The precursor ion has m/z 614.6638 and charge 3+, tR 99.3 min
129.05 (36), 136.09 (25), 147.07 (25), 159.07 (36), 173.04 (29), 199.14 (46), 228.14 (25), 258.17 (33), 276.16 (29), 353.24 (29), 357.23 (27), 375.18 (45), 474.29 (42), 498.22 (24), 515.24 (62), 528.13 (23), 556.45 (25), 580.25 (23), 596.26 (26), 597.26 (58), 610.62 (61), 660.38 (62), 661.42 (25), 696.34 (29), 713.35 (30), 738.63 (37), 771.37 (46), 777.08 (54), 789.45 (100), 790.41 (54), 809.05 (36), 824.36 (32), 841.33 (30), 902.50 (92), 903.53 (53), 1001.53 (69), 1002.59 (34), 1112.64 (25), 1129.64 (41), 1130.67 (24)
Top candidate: TANNNVVQVIEWVVEK (confidence 0.99)
Molecular formula: C82H132N22O26
Precursor error: +0.7 ppm
Backbone bonds with an ion: 11 of 15
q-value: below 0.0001
Measured neutral mass: 1840.970 Da
Ions assigned:
147.07 → y1
276.16 → y2
375.18 → y3
474.29 → y4
660.38 → y5
789.45 → y6
902.50 → y7
1001.53 → y8
1129.64 → y9
173.04 → b2
515.24 → b5
713.35 → b7
841.33 → b8
129.05 → y1-H2O
1112.64 → y9-NH3
556.45 → y9-H2O 2+
498.22 → b5-NH3
596.26 → b6-H2O
597.26 → b6-NH3
696.34 → b7-NH3
357.23 → y3-H2O or b7 2+
159.07 → imm(W)
661.42 → y5 iso1
790.41 → y6 iso1
903.53 → y7 iso1
1002.59 → y8 iso1
1130.67 → y9 iso1

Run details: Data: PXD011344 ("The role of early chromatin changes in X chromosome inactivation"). The sample was taken from Mus musculus. Conditions of this sample: strain: TX1072 female embryonic stem cell line or derived clone; material: embryonic stem cell nuclear extract; extract: anti-FLAG immunoprecipitation, on-bead digest. Protein cleavage by trypsin. Peptides were fragmented with HCD and the spectra were recorded on Orbitrap Fusion. Expect fragment mass errors of up to 0.5 m/z.